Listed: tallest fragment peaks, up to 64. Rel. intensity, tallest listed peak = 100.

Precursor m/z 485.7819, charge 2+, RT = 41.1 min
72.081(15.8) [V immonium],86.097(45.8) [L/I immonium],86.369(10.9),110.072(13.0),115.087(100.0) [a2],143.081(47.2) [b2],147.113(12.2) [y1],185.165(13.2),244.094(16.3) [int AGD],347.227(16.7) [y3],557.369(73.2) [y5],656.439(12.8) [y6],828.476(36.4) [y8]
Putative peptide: AAGDVPLTVK 0.99
Modifications: none | Theoretical neutral mass: 969.5495 Da | Precursor mass error: -0.3 ppm | Explained intensity: 91% | Neutral mass: 969.549 Da

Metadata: The specimen is from Microbacterium sp. Sample details: strain: Viu2A. Digestion enzyme: trypsin. The measurements were made on Q Exactive HF.